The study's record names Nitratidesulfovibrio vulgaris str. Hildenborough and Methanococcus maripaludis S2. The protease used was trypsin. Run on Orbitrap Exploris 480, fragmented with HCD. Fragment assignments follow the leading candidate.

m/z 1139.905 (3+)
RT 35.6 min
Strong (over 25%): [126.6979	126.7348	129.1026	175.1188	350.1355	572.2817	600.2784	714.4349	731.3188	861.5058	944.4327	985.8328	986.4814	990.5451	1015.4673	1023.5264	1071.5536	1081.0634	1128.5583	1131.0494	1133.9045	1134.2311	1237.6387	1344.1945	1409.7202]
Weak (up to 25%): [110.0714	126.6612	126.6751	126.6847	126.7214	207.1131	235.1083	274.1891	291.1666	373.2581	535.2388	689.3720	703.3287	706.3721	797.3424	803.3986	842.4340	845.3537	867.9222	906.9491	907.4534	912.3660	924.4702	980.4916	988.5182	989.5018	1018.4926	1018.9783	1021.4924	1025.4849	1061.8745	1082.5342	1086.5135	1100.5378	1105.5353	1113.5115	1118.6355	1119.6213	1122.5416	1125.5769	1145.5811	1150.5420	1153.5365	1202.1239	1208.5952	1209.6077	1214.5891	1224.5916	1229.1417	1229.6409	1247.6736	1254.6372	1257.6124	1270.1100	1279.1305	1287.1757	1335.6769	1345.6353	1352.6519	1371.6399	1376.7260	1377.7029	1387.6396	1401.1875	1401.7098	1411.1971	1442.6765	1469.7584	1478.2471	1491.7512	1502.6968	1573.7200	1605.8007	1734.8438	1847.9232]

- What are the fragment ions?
  175.1188 y1 +R | 274.1891 y2 +V | 373.2581 y3 +V | 714.4349 y6 +PML | 861.5058 y7 +F | 990.5451 y8 +E | 1118.6355 y9 +K | 1247.6736 y10 +E | 1376.7260 y11 +E | 1491.7512 y12 +D | 1605.8007 y13 +N | 803.3986 y13++ | 1734.8438 y14 +E | 867.9222 y14++ | 1847.9232 y15 +I | 924.4702 y15++ | 988.5182 y16++ +K | 1081.0634 y18++ +NA | 1145.5811 y19++ +E | 1202.1239 y20++ +L | 1237.6387 y21++ +A | 1287.1757 y22++ +V | 1344.1945 y23++ +N | 1409.7202 y24++ +M | 1478.2471 y25++ +H | 1023.5264 y26+++ +L | 1061.8745 y27+++ +D | 235.1083 b2 +AY | 350.1355 b3 +D | 600.2784 b5 +LH | 731.3188 b6 +M | 845.3537 b7 +N | 944.4327 b8 +V | 1015.4673 b9 +A | 1128.5583 b10 +L | 1257.6124 b11 +E | 1371.6399 b12 +N | 1442.6765 b13 +A | 842.4340 b15++ +KI | 906.9491 b16++ +E | 1021.4924 b18++ +ND | 1150.5420 b20++ +EE | 1214.5891 b21++ +K | 1352.6519 b23++ +EF | 1229.1417 y21-NH3++ | 1335.6769 y23-NH3++ | 1401.1875 y24-NH3++ | 1270.1100 b22-H2O++ | 207.1131 a2 | 572.2817 a5 | 703.3287 a6 | 1133.9045 parent-H2O+++ | 1134.2311 parent-NH3+++ | 110.0714 imm H | 907.4534 b16++ isotope | 1229.6409 y21-NH3++ isotope

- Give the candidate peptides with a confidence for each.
  AYDLHMNVALENAKIENDEEKEFPMLVVR
How sure: 0.99
Next best: none found